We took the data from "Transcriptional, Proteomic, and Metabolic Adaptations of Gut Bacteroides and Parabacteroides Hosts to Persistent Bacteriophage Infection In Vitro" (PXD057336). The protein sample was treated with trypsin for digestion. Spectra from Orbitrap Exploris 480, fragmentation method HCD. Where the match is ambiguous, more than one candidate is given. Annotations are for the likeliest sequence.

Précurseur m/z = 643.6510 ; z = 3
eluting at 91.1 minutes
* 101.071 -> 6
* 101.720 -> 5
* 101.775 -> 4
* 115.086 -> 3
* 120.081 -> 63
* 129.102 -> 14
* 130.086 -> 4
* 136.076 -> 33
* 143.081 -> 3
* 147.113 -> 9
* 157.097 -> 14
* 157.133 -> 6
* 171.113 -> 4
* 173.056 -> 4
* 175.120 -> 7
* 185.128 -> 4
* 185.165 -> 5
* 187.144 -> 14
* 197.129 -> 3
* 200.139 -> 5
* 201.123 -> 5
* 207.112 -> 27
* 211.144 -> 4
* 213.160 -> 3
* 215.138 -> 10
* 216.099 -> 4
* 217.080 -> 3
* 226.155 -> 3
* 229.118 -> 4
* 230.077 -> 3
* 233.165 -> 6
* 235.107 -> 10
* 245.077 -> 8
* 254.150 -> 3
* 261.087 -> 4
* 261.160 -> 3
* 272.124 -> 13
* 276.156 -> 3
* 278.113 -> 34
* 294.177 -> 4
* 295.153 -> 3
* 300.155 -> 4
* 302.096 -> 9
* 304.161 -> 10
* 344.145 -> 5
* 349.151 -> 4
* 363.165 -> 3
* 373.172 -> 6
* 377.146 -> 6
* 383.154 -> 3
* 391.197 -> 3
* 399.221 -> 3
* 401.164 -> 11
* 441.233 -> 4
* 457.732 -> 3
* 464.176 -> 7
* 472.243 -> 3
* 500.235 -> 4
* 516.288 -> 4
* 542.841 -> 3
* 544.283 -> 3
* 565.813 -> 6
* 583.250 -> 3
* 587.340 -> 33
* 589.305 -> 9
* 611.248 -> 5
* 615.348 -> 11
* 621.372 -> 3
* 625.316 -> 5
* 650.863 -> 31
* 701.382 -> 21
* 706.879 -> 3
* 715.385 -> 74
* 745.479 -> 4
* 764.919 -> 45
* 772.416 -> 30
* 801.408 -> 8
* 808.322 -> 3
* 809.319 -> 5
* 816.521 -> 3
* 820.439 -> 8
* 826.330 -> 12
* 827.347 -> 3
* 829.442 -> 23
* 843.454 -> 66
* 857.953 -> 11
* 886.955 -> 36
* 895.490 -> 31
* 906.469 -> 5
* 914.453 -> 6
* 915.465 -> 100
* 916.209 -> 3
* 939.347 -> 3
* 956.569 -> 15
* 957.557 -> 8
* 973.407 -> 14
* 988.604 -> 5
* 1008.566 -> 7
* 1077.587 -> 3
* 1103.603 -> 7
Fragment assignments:
- 101.07: Q immonium
- 120.08: F immonium
- 129.10: y1-18
- 130.09: y1-17
- 136.08: Y immonium
- 147.11: y1
- 207.11: a2
- 235.11: b2
- 276.16: y2
- 294.18: y5^2+
- 349.15: b3
- 363.17: FSQ internal
- 377.15: NDF internal
- 441.23: PTLE internal
- 464.18: b4
- 583.25: a5
- 587.34: y5
- 611.25: b5
- 701.38: y6
- 772.42: y7
- 808.32: b7-18
- 809.32: b7-17
- 826.33: b7
- 843.45: y8
- 973.41: b8
- 1103.60: y10
Putative IDs:
- AYNDFSQFIAANPTLEK (99%)
Modifications: none
Calculated monoisotopic mass: 1927.9316 Da
Error: -0.2 ppm
Cleavages seen: 12 of 16
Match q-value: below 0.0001